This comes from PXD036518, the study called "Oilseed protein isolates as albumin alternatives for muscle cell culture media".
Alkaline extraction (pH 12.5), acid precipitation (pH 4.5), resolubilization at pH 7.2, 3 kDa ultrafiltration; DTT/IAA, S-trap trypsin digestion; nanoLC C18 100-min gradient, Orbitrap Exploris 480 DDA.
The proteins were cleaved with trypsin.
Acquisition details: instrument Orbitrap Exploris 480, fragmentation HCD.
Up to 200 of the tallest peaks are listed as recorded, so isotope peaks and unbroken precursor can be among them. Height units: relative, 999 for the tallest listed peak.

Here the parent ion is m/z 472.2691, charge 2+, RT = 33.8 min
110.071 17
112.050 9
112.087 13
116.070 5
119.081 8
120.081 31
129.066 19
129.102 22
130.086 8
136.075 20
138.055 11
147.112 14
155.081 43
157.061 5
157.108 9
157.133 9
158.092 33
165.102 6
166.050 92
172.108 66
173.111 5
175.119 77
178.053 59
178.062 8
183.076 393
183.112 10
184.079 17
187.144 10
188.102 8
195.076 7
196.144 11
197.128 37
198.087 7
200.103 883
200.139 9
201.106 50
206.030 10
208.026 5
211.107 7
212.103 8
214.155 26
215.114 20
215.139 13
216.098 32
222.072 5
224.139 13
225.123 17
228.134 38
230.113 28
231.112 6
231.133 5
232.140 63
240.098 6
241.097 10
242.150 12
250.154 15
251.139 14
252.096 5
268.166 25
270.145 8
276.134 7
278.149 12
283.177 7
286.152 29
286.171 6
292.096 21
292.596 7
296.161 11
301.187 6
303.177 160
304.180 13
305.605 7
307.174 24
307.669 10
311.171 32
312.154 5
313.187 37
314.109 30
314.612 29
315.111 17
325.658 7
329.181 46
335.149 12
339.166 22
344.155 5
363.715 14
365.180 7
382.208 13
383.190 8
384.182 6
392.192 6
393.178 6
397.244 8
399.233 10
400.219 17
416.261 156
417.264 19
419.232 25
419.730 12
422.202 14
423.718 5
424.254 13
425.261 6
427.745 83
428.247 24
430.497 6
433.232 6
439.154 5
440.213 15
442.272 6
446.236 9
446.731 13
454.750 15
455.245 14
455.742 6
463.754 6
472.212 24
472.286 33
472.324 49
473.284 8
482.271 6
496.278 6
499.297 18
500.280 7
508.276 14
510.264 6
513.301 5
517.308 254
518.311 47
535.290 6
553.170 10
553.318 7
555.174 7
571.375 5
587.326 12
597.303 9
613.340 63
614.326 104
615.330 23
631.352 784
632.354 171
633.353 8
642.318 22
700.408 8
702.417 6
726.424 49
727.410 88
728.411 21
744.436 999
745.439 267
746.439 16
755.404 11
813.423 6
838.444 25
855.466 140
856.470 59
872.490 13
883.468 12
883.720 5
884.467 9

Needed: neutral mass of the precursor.
Mass (neutral) 942.524 Da, computed as (m/z − 1.00728) × 2.

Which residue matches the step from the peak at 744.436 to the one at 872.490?
Between the peaks lies a gap of 128.054, matching glutamine (Q), for which the residue mass is 128.059.

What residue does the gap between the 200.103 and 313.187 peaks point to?
The match is leucine or isoleucine (L/I): gap 113.084, residue mass 113.084.

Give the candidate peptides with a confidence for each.
AQINTLAGR (0.99)

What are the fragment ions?
744.44 y7; 200.10 b2; 631.35 y6; 183.08 b2-NH3; 745.44 y7 M+1; 517.31 y5; 632.35 y6 M+1; 303.18 y3; 416.26 y4; 855.47 y8-NH3; 614.33 y6-NH3; 727.41 y7-NH3; 427.75 y8-H2O^2; 175.12 y1; 172.11 a2; 232.14 y2; 613.34 y6-H2O; 856.47 y8-NH3 M+1; 201.11 b2 M+1; 726.42 y7-H2O; 518.31 y5 M+1; 329.18 int. INT; 228.13 int. IN; 313.19 b3; 197.13 int. TL-H2O; 158.09 y1-NH3; 216.10 int. NT; 311.17 int. INT-H2O; 286.15 y3-NH3; 214.16 int. QI-CO; 307.17 y6-H2O^2; 428.25 y8-H2O^2 M+1; 615.33 y6-NH3 M+1; 728.41 y7-NH3 M+1; 215.11 y2-NH3; 417.26 y4 M+1; 129.07 int. AG; 499.30 y5-H2O; 400.22 int. NTLA; 184.08 b2-NH3 M+1; 746.44 y7 M+2; 250.15 y5-H2O^2; 363.72 y7-H2O^2; 304.18 y3 M+1; 112.09 imm(R-NH3); 872.49 y8; 215.14 int. TL; 242.15 int. QI; 296.16 b3-NH3; 187.14 int. TL-CO; 399.23 y4-NH3; 307.67 y6-NH3^2; 157.11 y1-H2O; 200.14 int. IN-CO; 633.35 y6 M+2; 188.10 int. NT-CO; 500.28 y5-NH3; 198.09 int. NT-H2O; 510.26 b5-H2O; 463.75 parent-NH3^2; 173.11 a2 M+1

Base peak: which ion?
m/z 744.436, ion y7, the last 7 residues (INTLAGR), charge 1+.

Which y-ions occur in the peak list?
y1, y2, y3, y4, y5, y6, y7 and y8.